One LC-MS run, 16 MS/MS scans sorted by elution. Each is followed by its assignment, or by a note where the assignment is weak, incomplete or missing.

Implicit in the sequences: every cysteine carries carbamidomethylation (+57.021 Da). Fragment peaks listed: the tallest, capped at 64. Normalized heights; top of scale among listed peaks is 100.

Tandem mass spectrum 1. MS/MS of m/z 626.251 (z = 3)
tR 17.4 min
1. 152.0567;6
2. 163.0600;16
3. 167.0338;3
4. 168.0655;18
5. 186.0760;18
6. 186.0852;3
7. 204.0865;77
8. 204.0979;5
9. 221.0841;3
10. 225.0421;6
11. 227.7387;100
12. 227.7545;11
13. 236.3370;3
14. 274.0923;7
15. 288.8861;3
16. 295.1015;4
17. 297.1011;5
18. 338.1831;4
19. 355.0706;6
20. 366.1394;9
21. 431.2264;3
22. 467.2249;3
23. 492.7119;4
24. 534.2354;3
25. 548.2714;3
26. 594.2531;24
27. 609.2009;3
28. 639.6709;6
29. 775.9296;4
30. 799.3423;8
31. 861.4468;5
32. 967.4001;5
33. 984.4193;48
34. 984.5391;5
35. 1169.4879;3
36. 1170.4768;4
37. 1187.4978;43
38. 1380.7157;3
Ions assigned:
338.1831,y2
467.2249,y3
799.3423,y6
186.0852,b2
168.0655,ox HexNAc-2H2O
186.0760,ox HexNAc-H2O
204.0865,ox HexNAc
366.1394,ox HexHexNAc
492.7119,Y0++
594.2531,Y1++
984.4193,Y0
1187.4978,Y1
Best candidate: N(HexNAc2Hex3)ASNMEYR (fairly high)

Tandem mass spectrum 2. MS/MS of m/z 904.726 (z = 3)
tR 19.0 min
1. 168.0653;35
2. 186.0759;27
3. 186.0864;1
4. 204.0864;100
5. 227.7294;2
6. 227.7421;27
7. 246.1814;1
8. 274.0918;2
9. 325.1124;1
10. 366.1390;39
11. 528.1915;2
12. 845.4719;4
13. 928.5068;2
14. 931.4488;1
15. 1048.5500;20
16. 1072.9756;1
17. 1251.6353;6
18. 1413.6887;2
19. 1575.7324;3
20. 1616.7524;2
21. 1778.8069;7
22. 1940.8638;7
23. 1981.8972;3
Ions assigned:
246.1814,y2
186.0864,b2
168.0653,ox HexNAc-2H2O
186.0759,ox HexNAc-H2O
204.0864,ox HexNAc
366.1390,ox HexHexNAc
528.1915,ox Hex2HexNAc
845.4719,Y0
1048.5500,Y1
1251.6353,Y2
1413.6887,Y3
1575.7324,Y4
Best candidate: AN(HexNAc6Hex4)ATIEVK (fairly high)

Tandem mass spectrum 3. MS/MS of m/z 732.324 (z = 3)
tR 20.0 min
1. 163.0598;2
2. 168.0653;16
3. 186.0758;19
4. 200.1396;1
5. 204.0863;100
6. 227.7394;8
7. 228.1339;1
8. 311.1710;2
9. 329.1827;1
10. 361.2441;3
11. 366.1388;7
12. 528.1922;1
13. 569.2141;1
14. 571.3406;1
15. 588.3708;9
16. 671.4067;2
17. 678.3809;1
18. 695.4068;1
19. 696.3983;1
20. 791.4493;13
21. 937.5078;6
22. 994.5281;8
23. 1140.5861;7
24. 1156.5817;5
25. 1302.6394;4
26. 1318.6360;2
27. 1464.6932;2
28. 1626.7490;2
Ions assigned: nothing assigned
Best candidate: no confident match

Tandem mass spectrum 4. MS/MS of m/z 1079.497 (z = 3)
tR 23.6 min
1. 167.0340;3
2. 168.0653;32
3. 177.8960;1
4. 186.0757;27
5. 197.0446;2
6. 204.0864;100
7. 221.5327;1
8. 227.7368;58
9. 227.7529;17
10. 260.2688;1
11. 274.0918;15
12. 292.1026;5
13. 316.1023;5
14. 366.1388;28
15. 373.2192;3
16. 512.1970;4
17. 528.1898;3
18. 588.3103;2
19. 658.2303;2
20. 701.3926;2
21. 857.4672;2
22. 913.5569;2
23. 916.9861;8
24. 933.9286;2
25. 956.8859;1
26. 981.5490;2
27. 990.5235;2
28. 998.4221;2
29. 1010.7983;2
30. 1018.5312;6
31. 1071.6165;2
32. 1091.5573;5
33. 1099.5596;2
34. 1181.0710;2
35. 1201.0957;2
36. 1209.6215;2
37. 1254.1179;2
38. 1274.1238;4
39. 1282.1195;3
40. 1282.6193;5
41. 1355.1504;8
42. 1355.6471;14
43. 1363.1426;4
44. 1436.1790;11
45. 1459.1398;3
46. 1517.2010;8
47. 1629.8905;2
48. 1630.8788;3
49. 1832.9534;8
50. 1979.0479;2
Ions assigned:
373.2192,y3
588.3103,y5
701.3926,y6
1071.6165,y10
168.0653,ox HexNAc-2H2O
186.0757,ox HexNAc-H2O
204.0864,ox HexNAc
366.1388,ox HexHexNAc
512.1970,ox HexHexNAcFuc
528.1898,ox Hex2HexNAc
916.9861,Y1++
1018.5312,Y2++
1091.5573,Y2+Fuc++
1099.5596,Y3++
1629.8905,Y0
Best candidate: GKANSTGTLVITNPTR carrying about 1607 Da of N-glycan of unsettled composition (fairly high)

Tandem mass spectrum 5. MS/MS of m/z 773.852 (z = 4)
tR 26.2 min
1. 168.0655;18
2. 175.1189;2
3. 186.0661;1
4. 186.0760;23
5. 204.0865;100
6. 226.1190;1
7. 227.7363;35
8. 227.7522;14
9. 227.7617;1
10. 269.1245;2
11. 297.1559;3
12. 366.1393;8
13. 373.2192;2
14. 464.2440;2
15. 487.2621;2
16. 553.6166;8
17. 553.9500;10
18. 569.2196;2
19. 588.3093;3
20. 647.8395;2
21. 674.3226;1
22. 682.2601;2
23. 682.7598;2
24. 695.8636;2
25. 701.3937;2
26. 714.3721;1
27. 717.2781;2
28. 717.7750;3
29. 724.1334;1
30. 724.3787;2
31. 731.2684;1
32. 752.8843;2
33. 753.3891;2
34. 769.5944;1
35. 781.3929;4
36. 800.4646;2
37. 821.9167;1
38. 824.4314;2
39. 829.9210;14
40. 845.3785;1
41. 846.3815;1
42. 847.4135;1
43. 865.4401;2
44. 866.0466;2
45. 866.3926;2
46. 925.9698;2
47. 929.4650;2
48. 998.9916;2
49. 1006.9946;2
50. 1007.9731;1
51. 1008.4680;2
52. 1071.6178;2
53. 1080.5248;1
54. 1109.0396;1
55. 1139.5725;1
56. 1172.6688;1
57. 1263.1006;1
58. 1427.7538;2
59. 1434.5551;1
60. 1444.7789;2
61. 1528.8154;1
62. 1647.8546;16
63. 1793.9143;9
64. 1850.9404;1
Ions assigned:
175.1189,y1
373.2192,y3
487.2621,y4
588.3093,y5
701.3937,y6
800.4646,y7
1071.6178,y10
1172.6688,y11
168.0655,ox HexNAc-2H2O
186.0760,ox HexNAc-H2O
204.0865,ox HexNAc
366.1393,ox HexHexNAc
824.4314,Y1++
925.9698,Y2++
998.9916,Y2+Fuc++
1006.9946,Y3++
1444.7789,Y0
1647.8546,Y1
1793.9143,Y1+Fuc
1850.9404,Y2
Best candidate: AN(HexNAc5Hex3Fuc1)STGTLVITNPTR (fairly high)

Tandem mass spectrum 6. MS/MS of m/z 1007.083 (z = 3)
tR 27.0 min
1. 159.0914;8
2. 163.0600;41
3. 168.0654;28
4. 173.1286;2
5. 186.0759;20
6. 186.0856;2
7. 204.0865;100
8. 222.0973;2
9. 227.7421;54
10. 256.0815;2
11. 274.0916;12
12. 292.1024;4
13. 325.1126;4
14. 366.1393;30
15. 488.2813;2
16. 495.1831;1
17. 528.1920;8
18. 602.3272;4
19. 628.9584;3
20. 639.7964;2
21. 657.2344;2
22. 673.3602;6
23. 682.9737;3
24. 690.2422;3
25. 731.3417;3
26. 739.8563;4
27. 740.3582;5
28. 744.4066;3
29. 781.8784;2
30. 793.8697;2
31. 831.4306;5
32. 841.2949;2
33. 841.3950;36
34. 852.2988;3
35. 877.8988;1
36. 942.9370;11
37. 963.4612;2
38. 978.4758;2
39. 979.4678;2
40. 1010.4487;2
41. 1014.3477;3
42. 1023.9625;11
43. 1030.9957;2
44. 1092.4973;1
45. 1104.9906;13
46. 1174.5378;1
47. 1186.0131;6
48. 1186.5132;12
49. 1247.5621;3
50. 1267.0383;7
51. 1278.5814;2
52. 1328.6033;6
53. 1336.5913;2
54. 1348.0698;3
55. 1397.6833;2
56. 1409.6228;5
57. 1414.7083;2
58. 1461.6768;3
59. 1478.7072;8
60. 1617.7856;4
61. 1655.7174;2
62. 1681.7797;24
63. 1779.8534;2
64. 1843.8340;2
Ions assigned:
488.2813,y4
602.3272,y5
673.3602,y6
744.4066,y7
831.4306,y8
978.4758,y9
1092.4973,y10
1278.5814,y11
639.7964,y11++
173.1286,a2
168.0654,ox HexNAc-2H2O
186.0759,ox HexNAc-H2O
204.0865,ox HexNAc
366.1393,ox HexHexNAc
528.1920,ox Hex2HexNAc
628.9584,Y2+++
682.9737,Y3+++
739.8563,Y0++
841.3950,Y1++
942.9370,Y2++
1023.9625,Y3++
1104.9906,Y4++
1186.0131,Y5++
1478.7072,Y0
1681.7797,Y1
186.0856,internal AN
159.0914,immonium W
740.3582,Y0++ isotope
1186.5132,Y5++ isotope
Best candidate: SLWNM(ox)SAANNNIK with an N-glycan of about 1541 Da, composition not settled (fairly high)

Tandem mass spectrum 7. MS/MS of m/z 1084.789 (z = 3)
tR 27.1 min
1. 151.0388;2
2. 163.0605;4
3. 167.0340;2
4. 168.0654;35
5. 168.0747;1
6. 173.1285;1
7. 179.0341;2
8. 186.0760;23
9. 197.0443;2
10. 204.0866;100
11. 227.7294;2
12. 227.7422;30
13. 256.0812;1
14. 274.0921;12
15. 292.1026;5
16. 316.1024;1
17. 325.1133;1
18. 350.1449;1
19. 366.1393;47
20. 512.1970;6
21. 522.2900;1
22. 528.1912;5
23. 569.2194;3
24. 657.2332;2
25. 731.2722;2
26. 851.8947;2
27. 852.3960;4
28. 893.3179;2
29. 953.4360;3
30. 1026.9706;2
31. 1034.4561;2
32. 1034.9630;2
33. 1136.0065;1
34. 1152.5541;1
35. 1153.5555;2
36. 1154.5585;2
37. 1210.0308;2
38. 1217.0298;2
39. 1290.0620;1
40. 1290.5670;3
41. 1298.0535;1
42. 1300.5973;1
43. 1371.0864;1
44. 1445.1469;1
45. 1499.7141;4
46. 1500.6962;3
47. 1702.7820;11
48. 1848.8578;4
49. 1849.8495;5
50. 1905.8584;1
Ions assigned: nothing assigned
Best candidate: not identified

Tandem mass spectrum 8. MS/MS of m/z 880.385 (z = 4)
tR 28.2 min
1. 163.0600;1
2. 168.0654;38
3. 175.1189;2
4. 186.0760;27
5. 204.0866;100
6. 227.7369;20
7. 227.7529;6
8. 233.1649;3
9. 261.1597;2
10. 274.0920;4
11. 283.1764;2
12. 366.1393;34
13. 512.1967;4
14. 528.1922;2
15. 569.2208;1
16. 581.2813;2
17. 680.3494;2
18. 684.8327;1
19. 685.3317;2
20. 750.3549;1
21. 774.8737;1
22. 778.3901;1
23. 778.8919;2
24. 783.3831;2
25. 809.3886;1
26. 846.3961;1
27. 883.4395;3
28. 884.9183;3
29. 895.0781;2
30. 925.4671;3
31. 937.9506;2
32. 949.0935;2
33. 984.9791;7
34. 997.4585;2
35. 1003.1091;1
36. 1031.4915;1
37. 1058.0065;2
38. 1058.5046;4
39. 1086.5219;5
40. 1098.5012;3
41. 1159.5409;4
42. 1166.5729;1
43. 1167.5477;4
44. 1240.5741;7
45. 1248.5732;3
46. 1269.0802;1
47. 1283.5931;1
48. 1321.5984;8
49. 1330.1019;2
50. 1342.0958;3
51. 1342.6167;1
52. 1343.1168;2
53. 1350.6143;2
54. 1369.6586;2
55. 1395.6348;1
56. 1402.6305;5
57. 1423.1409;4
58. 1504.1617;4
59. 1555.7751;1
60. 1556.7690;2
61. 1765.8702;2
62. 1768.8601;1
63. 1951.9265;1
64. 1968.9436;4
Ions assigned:
175.1189,y1
581.2813,y4
680.3494,y5
809.3886,y6
997.4585,y8
1098.5012,y9
1283.5931,y11
783.3831,y14++
1086.5219,b11
774.8737,y14-NH3++
168.0654,ox HexNAc-2H2O
186.0760,ox HexNAc-H2O
204.0866,ox HexNAc
366.1393,ox HexHexNAc
512.1967,ox HexHexNAcFuc
528.1922,ox Hex2HexNAc
883.4395,Y0++
984.9791,Y1++
1058.0065,Y1+Fuc++
1159.5409,Y2+Fuc++
1167.5477,Y3++
1248.5732,Y4++
1765.8702,Y0
1968.9436,Y1
283.1764,internal PGK
1058.5046,Y1+Fuc++ isotope
Best candidate: ISPGKNATGMEVGWYR, glycosylated (about 1753 Da of glycan, composition uncertain) (fairly high)

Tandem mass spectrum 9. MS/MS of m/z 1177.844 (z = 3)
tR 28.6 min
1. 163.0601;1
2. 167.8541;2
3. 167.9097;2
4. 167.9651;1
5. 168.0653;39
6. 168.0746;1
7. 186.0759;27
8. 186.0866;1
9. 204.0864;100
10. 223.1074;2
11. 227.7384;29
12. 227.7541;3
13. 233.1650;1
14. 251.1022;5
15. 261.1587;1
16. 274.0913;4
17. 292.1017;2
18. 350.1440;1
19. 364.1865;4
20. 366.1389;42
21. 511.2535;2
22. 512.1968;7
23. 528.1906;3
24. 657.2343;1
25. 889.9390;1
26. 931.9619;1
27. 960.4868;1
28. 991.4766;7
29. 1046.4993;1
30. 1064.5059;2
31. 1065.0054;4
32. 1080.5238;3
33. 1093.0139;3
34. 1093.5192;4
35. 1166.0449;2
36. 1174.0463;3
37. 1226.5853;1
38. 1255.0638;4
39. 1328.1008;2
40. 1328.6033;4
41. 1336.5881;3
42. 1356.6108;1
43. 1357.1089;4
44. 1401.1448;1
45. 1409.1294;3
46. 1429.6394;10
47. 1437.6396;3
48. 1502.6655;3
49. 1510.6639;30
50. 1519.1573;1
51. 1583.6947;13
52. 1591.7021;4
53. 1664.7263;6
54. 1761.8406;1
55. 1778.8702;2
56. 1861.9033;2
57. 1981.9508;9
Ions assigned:
251.1022,b2
364.1865,b3
511.2535,b4
223.1074,a2
168.0653,ox HexNAc-2H2O
186.0759,ox HexNAc-H2O
204.0864,ox HexNAc
366.1389,ox HexHexNAc
512.1968,ox HexHexNAcFuc
528.1906,ox Hex2HexNAc
889.9390,Y0++
991.4766,Y1++
1064.5059,Y1+Fuc++
1093.0139,Y2++
1166.0449,Y2+Fuc++
1174.0463,Y3++
1255.0638,Y4++
1778.8702,Y0
1981.9508,Y1
233.1650,internal IF-CO
261.1587,internal IF
1065.0054,Y1+Fuc++ isotope
1093.5192,Y2++ isotope
Best candidate: SYIFIYDGNKNSTTR carrying about 1753 Da of N-glycan of unsettled composition (fairly high)

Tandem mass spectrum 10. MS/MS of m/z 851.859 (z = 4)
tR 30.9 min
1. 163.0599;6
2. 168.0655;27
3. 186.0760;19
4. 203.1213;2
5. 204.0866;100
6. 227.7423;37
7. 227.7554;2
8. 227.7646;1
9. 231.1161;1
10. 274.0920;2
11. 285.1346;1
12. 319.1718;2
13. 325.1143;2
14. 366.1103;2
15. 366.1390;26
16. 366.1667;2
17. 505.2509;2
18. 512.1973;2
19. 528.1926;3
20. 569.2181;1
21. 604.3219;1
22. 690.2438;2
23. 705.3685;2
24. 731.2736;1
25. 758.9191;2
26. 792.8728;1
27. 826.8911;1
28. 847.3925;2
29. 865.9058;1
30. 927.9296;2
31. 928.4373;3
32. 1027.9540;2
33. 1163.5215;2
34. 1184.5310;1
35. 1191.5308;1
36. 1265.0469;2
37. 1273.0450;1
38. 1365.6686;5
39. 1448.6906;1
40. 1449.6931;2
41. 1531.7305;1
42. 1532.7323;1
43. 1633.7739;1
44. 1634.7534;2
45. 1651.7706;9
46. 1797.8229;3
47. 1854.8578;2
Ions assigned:
319.1718,y3
505.2509,y4
604.3219,y5
705.3685,y6
168.0655,ox HexNAc-2H2O
186.0760,ox HexNAc-H2O
204.0866,ox HexNAc
366.1390,ox HexHexNAc
512.1973,ox HexHexNAcFuc
528.1926,ox Hex2HexNAc
927.9296,Y2++
1448.6906,Y0
1651.7706,Y1
1797.8229,Y1+Fuc
1854.8578,Y2
928.4373,Y2++ isotope
1449.6931,Y0 isotope
Best candidate: ETWNNVTVWGSR carrying about 1956 Da of N-glycan of unsettled composition (fairly high)

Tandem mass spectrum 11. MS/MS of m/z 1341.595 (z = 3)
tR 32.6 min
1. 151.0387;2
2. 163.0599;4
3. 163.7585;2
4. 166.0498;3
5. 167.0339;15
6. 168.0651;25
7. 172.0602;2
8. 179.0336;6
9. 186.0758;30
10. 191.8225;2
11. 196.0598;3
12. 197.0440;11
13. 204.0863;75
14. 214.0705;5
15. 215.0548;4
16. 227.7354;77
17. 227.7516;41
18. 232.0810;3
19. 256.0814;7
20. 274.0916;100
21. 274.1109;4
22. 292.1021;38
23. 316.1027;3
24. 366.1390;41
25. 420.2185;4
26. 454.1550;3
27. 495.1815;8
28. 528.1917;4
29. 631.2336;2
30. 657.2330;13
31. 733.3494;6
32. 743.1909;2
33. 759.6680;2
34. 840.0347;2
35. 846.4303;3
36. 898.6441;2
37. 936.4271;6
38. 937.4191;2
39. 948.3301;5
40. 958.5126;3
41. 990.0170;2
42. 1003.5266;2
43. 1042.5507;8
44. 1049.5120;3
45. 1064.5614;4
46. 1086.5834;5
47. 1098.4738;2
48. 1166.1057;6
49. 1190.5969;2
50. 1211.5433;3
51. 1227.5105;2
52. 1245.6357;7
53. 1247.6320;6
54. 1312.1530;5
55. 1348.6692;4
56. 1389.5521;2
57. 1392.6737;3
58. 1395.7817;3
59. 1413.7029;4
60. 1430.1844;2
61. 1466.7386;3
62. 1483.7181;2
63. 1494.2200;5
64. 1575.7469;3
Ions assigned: nothing assigned
Best candidate: no peptide assigned

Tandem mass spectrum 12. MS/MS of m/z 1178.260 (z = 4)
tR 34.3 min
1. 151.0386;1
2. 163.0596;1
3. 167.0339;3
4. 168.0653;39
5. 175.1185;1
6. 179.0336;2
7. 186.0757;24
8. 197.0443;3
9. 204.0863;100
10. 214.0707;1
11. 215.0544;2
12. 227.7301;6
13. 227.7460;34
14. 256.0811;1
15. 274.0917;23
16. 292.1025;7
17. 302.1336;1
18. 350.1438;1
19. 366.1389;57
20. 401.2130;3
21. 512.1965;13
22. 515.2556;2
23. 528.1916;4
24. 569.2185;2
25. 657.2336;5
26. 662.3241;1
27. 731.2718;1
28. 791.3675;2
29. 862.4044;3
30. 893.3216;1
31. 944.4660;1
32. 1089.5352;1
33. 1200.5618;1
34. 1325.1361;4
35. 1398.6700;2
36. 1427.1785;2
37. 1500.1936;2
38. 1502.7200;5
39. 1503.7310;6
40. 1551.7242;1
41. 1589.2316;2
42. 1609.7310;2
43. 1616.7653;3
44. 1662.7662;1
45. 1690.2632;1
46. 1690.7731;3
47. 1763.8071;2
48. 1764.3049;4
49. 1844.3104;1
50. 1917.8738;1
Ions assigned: nothing assigned
Best candidate: no reliable match

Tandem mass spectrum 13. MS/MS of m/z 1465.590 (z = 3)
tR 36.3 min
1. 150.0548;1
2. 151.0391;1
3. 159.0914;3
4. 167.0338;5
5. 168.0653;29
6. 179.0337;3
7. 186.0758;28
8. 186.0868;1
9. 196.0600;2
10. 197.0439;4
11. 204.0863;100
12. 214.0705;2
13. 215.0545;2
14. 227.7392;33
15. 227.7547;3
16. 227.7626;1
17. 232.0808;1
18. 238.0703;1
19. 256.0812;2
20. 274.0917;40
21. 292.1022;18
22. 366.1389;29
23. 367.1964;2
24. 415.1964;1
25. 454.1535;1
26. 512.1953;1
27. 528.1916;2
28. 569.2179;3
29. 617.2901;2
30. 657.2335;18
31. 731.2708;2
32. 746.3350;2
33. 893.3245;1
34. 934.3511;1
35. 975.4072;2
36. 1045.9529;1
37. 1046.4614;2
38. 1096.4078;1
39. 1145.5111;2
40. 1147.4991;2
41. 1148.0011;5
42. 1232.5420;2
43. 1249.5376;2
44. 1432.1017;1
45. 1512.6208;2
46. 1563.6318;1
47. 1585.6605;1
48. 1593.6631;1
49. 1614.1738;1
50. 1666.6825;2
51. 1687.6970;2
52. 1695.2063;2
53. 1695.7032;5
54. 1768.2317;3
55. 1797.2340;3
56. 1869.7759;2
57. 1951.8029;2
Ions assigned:
367.1964,y3
617.2901,y5
746.3350,y6
975.4072,y8
1145.5111,y10
1232.5420,y11
1563.6318,y14
415.1964,b3
168.0653,ox HexNAc-2H2O
186.0758,ox HexNAc-H2O
204.0863,ox HexNAc
274.0917,ox NeuAc-H2O
292.1022,ox NeuAc
366.1389,ox HexHexNAc
512.1953,ox HexHexNAcFuc
528.1916,ox Hex2HexNAc
657.2335,ox HexHexNAcNeuAc
1045.9529,Y0++
1147.4991,Y1++
159.0914,immonium W
1046.4614,Y0++ isotope
1148.0011,Y1++ isotope
Best candidate: LDWLGN(HexNAc6Hex4Fuc1NeuAc1)CSGLNDESYGYK (fairly high)

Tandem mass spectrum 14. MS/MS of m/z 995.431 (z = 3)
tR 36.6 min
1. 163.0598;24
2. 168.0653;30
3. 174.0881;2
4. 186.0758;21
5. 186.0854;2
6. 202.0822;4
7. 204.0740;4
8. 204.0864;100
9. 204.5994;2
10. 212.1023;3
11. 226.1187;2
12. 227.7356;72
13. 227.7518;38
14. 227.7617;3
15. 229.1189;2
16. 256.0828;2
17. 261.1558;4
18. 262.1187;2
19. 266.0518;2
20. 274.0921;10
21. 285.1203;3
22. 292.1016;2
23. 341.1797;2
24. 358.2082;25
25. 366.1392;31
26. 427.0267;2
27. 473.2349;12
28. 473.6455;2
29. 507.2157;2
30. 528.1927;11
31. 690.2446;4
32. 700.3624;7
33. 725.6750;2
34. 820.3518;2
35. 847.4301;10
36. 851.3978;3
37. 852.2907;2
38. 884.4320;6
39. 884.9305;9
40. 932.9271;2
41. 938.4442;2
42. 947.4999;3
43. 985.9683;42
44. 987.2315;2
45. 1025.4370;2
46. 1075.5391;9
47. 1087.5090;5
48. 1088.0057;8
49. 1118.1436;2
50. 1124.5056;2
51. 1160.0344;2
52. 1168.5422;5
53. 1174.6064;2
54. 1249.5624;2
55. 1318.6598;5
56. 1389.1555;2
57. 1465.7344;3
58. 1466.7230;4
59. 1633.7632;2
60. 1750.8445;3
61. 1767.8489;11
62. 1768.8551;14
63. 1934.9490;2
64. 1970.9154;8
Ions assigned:
261.1558,y2
358.2082,y3
473.2349,y4
700.3624,y6
847.4301,y7
1075.5391,y9
1174.6064,y10
1318.6598,y12
1465.7344,y13
202.0822,b2
507.2157,b5
341.1797,y3-NH3
285.1203,b3-H2O
174.0881,a2
168.0653,ox HexNAc-2H2O
186.0758,ox HexNAc-H2O
204.0864,ox HexNAc
366.1392,ox HexHexNAc
528.1927,ox Hex2HexNAc
884.4320,Y0++
985.9683,Y1++
1087.5090,Y2++
1168.5422,Y3++
1249.5624,Y4++
1767.8489,Y0
1970.9154,Y1
212.1023,internal PN
229.1189,internal VE
262.1187,internal FN
884.9305,Y0++ isotope
1088.0057,Y2++ isotope
1768.8551,Y0 isotope
Best candidate: NSTFGSVEVFNLDPNK, glycosylated (about 1216 Da of glycan, composition uncertain) (fairly high)

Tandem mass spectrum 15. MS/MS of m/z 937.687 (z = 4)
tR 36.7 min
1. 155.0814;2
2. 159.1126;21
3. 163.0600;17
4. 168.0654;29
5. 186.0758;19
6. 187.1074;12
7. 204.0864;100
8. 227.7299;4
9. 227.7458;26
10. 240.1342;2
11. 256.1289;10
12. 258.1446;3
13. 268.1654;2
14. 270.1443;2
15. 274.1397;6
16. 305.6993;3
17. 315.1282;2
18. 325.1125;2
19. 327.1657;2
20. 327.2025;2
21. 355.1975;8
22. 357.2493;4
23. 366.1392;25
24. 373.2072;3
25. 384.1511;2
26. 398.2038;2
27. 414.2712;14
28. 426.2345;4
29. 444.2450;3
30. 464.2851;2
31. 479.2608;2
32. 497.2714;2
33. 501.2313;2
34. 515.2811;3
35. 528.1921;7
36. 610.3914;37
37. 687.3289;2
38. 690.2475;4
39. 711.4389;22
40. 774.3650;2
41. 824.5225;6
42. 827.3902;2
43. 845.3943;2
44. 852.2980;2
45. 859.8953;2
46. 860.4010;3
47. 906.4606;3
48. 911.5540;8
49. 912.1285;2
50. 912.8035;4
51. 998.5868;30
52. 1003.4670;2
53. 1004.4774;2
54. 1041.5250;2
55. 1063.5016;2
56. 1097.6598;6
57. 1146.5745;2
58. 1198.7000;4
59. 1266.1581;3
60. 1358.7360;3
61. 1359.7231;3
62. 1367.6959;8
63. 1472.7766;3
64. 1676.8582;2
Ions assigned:
357.2493,y3
414.2712,y4
610.3914,y6
305.6993,y6++
711.4389,y7
824.5225,y8
911.5540,y9
998.5868,y10
1097.6598,y11
1198.7000,y12
1358.7360,y13
1472.7766,y14
187.1074,b2
274.1397,b3
373.2072,b4
444.2450,b5
515.2811,b6
687.3289,b8
774.3650,b9
845.3943,b10
256.1289,b3-H2O
355.1975,b4-H2O
426.2345,b5-H2O
497.2714,b6-H2O
827.3902,b10-H2O
1041.5250,b12-H2O
159.1126,a2
168.0654,ox HexNAc-2H2O
186.0758,ox HexNAc-H2O
204.0864,ox HexNAc
366.1392,ox HexHexNAc
528.1921,ox Hex2HexNAc
912.1285,Y1+++
1266.1581,Y0++
1367.6959,Y1++
155.0814,internal GP
240.1342,internal SVA-H2O
258.1446,internal SVA
268.1654,internal GPI
315.1282,internal AAGD
464.2851,internal PVGPI
Best candidate: SVSVAAGDSATLN(HexNAc2Hex5)CTVSSLTPVGPIK (fairly high)

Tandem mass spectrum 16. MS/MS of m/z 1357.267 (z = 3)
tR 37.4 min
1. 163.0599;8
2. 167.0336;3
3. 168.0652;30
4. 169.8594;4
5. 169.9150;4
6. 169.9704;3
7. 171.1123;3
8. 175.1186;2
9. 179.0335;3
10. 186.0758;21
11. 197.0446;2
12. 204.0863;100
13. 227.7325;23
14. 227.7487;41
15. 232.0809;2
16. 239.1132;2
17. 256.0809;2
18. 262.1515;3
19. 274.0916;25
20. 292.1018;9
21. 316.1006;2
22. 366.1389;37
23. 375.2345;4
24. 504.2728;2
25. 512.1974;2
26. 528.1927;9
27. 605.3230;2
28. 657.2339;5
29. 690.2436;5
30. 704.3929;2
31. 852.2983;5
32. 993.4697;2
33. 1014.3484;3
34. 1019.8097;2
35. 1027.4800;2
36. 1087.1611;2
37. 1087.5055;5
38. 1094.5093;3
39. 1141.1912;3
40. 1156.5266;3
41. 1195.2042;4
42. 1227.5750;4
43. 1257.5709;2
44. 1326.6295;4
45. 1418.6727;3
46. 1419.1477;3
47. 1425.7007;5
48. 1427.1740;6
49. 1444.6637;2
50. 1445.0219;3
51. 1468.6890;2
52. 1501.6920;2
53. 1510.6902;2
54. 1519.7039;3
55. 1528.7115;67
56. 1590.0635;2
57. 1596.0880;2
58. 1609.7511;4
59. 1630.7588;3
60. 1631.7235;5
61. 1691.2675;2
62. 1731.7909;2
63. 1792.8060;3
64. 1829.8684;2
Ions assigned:
175.1186,y1
262.1515,y2
375.2345,y3
504.2728,y4
605.3230,y5
704.3929,y6
993.4697,y8
1094.5093,y9
1257.5709,y10
171.1123,b2
1027.4800,b10
1156.5266,b11
1227.5750,b12
1326.6295,b13
1425.7007,b14
1510.6902,y13-NH3
1609.7511,y14-NH3
168.0652,ox HexNAc-2H2O
186.0758,ox HexNAc-H2O
204.0863,ox HexNAc
366.1389,ox HexHexNAc
528.1927,ox Hex2HexNAc
1087.1611,Y2+++
1141.1912,Y3+++
1195.2042,Y4+++
1427.1740,Y0++
1528.7115,Y1++
239.1132,internal TH
Best candidate: GIASLTMDTHEAVVGNYTCEVTELSR plus an N-glycan near 1216 Da; its composition is open (fairly high)

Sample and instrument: Enzyme: trypsin. Tandem mass spectra were obtained by HCD.